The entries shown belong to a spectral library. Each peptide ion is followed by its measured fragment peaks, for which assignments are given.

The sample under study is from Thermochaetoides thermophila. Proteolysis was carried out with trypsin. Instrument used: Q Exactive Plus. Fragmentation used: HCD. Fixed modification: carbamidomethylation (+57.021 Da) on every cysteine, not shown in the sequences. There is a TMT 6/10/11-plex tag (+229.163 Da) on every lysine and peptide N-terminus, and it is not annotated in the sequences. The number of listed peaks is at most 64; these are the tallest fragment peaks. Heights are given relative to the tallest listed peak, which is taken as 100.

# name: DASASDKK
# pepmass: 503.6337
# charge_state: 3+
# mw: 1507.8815
110.071 10%
167.092 7%
173.149 2%
173.462 4%
173.472 5%
175.119 5%
176.158 2%
230.170 25% = tag ion
248.180 14%
299.061 4%
312.194 6%
326.191 6%
345.196 9% = b1
358.227 3%
367.269 25% = y2^2+
376.274 6% = y1
388.236 2% = a2
416.233 3% = b2
424.782 3% = y3^2+
432.230 3%
445.797 2%
450.757 4%
451.267 3%
457.295 6%
468.299 3% = y4^2+
493.630 4%
494.306 11%
497.294 2%
497.630 6% = precursor-H2O^3+
522.275 3%
547.334 5% = y6^2+
567.313 2% = b7^2+
574.301 3% = b4
576.317 10%
576.405 3%
578.414 3%
579.414 3%
582.851 15% = y7^2+
593.326 2%
617.303 4%
640.365 17%
647.345 7%
650.335 5%
667.374 3%
667.876 7%
668.878 11%
675.883 16%
676.385 76%
676.884 76%
677.387 100%
691.387 3%
691.884 3%
776.360 18% = b6
847.501 4%
849.515 4%
850.506 3%
859.423 10%
1009.576 2%
1010.577 3%
1125.602 3%
1194.639 6%
1196.635 5%
1198.653 9%
1200.644 9%
END
Confidence: 99%

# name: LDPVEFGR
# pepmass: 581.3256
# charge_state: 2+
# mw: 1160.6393
110.071 6%
112.087 2% = imm R-NH3
115.086 2%
120.081 6% = imm F
136.075 2%
157.133 2%
158.092 5% = y1-NH3
172.108 1%
173.468 6%
175.119 13% = y1
197.128 2% = int. PV
215.113 4% = y2-NH3
230.170 19% = tag ion
246.156 1%
248.180 7%
286.702 1%
294.672 2%
315.259 5% = a1
326.170 2% = int. PVE
343.253 9% = b1
344.211 3%
355.231 1%
362.181 5% = y3-NH3
365.237 1%
376.275 8%
379.208 16% = y3
386.296 3%
457.277 2%
458.238 1%
458.280 61% = b2
475.252 8%
475.342 2%
508.250 2% = y4
545.275 1%
554.836 3%
555.333 6% = b3
572.396 22%
588.336 7%
612.351 2%
626.406 4% = a4
654.402 9% = b4
658.352 2%
669.373 3%
686.362 2% = y6-H2O
687.346 3% = y6-NH3
691.444 2%
702.379 24%
704.372 100% = y6
709.455 3%
755.450 4% = a5
760.407 2%
783.444 22% = b5
801.450 5%
816.498 2%
819.399 7% = y7
872.485 5%
930.512 5% = b6
932.482 4%
987.533 3% = b7
989.502 2%
1003.511 4%
1004.515 15%
1006.523 13%
1007.525 18%
END
Confidence: 99%

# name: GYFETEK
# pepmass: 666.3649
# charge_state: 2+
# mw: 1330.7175
155.126 1%
158.135 1%
166.589 2%
166.597 1%
173.149 4%
173.461 4%
173.471 10%
175.118 2%
175.156 2%
176.159 2%
186.152 2%
188.159 2%
229.166 2%
230.169 50% = tag ion
248.180 3%
259.195 2% = a1
287.191 14% = b1
376.274 28% = y1
422.259 13% = a2
450.254 18% = b2
489.360 1%
505.318 11% = y2
546.299 2%
569.326 5% = a3
587.799 2%
597.322 13% = b3
606.365 25% = y3
631.321 2%
643.363 3%
643.851 2%
644.351 9%
657.356 9% = precursor-H2O^2+
698.369 8% = a4
717.393 3% = y4-H2O
725.357 2%
726.364 26% = b4
735.407 17% = y4
774.403 1%
783.389 1%
799.412 3% = a5
809.401 1% = b5-H2O
827.413 11% = b5
843.437 2%
882.475 22% = y5
928.453 6% = a6
938.442 2% = b6-H2O
956.452 20% = b6
973.472 2%
974.464 16%
1017.465 1%
1023.479 2%
1045.539 11% = y6
1084.542 2%
1102.558 23%
1131.574 1%
1132.580 2%
1146.567 2%
1155.584 2%
1156.573 7%
1159.587 9%
1173.592 31%
1174.593 89%
1176.602 64%
1177.602 100%
END
Confidence: 99%

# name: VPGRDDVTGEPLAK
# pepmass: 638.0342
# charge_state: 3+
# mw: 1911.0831
136.076 7%
173.149 7%
173.470 21%
230.170 52% = tag ion
248.180 29%
301.243 16% = a1
329.237 34% = b1
376.275 28% = y1
377.723 10% = b5^2+
433.297 6%
435.237 63% = b6^2+
447.313 33% = y2
457.251 13%
458.797 18%
473.329 45%
487.307 26%
508.330 17%
522.845 9%
530.351 19%
536.841 19%
546.292 6%
560.399 14% = y3
563.807 8% = b9^2+
602.319 7%
614.331 22%
623.362 15%
628.328 61% = b10^2+
632.029 17% = precursor-H2O^3+
632.409 6%
635.892 6%
642.900 15%
657.450 79% = y4
671.411 18%
676.853 10% = b11^2+
692.434 10%
719.398 6%
720.946 13%
733.393 9% = b12^2+
768.914 9% = b13^2+
777.918 6%
778.422 6%
792.433 78% = y13^2+
841.535 21%
841.968 12%
842.450 10%
843.514 15% = y6
852.439 13% = b6-NH3
869.477 10%
870.479 12%
877.488 12%
877.981 44%
878.985 62%
879.486 100%
898.558 13%
916.585 6%
927.418 6%
938.028 6%
944.562 11% = y7
1015.652 6%
1043.629 25% = y8
1072.678 8%
1158.654 6% = y9
1238.628 8% = b10-NH3
1255.648 17% = b10
END
Confidence: 99%

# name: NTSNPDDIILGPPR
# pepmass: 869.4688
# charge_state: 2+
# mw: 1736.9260
141.102 12%
169.097 55%
173.470 19%
175.119 14% = y1
212.139 8%
227.102 9%
230.169 69% = tag ion
248.180 40%
254.185 15%
255.145 10% = y2-NH3
282.180 79%
284.123 10%
316.217 12% = a1
328.113 10% = int. PDD
344.212 43% = b1
352.197 45% = y3-NH3
369.224 17% = y3
381.248 14% = int. ILGP
409.218 24% = y4-NH3
417.265 15% = a2
426.244 31% = y4
445.259 27% = b2
473.327 25%
504.296 9% = a3
532.292 26% = b3
539.328 19% = y5
606.346 8%
618.340 18% = a4
641.417 28%
646.334 71% = b4
652.412 8% = y6
675.286 12%
713.884 16%
762.407 12%
765.496 96% = y7
797.928 10%
837.437 19%
847.460 16%
851.946 8%
858.414 39% = b6
860.468 27% = precursor-H2O^2+
860.958 73% = precursor-NH3^2+
871.918 11%
880.524 65% = y8
922.459 38%
973.440 100% = b7
993.465 14%
1011.598 8%
1057.987 8%
1086.523 38% = b8
1092.603 66% = y10
1098.002 10%
1106.515 60%
1189.625 8% = y11-NH3
1199.608 25% = b9
1206.644 14% = y11
1293.666 32% = y12
1312.692 21% = b10
1369.718 17% = b11
1394.726 25% = y13
1456.692 9%
1508.771 16%
1579.801 12%
1580.805 44%
END
Confidence: 99%

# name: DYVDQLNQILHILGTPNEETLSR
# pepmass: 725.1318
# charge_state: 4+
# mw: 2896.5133
110.071 18% = imm H
120.080 32%
136.075 11% = imm Y
173.464 17%
173.473 7%
175.118 16% = y1
212.103 15% = int. PN
215.102 10% = int. VD
230.169 8% = tag ion
243.108 10% = int. NQ
244.092 17% = int. DQ
248.180 8%
251.149 11% = int. LH
356.192 10% = int. QLN
361.680 9%
364.234 14% = int. ILH
365.237 18%
376.275 28%
464.721 7% = y8-NH3^2+
473.234 32% = y8^2+
473.327 14%
476.281 27% = y4
482.251 8%
489.359 15%
508.259 100% = b2
579.333 11% = a3
603.301 10%
605.325 20% = y5
607.328 44% = b3
610.300 9%
659.845 10%
719.420 14%
722.354 42% = b4
733.880 7% = y13^2+
734.366 28% = y6
738.445 18%
739.477 9%
741.903 7%
749.344 50%
770.407 35%
776.404 8% = b11-NH3^2+
784.915 34% = b11^2+
819.942 23%
832.501 9%
841.458 23% = b12^2+
848.409 39% = y7
850.412 27% = b5
897.997 10% = b13^2+
926.510 13% = b14^2+
945.462 65% = y8
959.516 11%
963.498 11% = b6
964.026 7%
968.023 24% = y17^2+
968.509 17%
1024.562 10% = y18^2+
1046.506 8% = y9
1085.522 8% = y10-H2O
1103.529 46% = y10
1198.595 10% = y11-H2O
1216.616 30% = y11
1329.699 16% = y12
1431.771 8% = b10
1466.752 10% = y13
END
Confidence: 99%